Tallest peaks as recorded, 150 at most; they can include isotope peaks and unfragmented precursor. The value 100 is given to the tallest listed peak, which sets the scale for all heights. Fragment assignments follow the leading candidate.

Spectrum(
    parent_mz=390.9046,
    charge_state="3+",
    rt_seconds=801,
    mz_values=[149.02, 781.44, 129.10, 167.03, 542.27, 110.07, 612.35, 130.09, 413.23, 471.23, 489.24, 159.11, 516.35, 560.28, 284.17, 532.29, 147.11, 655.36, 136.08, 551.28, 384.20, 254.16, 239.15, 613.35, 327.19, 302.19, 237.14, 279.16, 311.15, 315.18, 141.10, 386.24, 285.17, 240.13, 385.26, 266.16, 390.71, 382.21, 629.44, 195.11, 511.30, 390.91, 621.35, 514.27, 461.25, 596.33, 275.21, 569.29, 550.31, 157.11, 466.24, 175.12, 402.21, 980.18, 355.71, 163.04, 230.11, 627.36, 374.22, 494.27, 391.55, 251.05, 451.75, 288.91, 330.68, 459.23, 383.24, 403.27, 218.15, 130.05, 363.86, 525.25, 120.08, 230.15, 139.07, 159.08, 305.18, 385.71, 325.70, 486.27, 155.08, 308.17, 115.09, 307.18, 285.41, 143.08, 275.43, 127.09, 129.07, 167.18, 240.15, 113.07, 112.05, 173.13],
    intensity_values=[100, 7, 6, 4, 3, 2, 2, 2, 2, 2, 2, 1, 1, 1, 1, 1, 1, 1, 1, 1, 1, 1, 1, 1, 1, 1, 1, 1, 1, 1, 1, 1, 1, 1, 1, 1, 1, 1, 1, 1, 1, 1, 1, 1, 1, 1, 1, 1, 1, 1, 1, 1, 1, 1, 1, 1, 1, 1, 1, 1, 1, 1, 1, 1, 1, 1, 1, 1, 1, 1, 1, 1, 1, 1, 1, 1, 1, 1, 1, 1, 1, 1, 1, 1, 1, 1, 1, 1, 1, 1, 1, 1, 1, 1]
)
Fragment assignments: 147.11 is y1; 275.21 is y2; 403.27 is y3; 516.35 is y4; 629.44 is y5; 285.17 is b2; 413.23 is b3; 542.27 is b4; 655.36 is b5; 129.10 is y1-H2O; 130.09 is y1-NH3; 385.26 is y3-H2O; 386.24 is y3-NH3; 525.25 is b4-NH3; 514.27 is a4; 627.36 is a5
Match: RQQELIQKK
Confidence: 90%
Chemical formula: C50H91N17O15
Calculated mass: 1169.6881 Da
Organism: Homo sapiens
Observed mass: 1169.692 Da
Order taken from the database: R1-Q2

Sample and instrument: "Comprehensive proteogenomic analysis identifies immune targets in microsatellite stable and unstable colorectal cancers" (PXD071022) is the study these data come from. organism=Homo sapiens. Experimental condition: material: primary tumor tissue (colon); clinical group: colorectal adenocarcinoma; extract: HLA class I peptides (W6/32 immunoprecipitation). Enzyme field: none; sample not digested. Recorded on Orbitrap Ascend.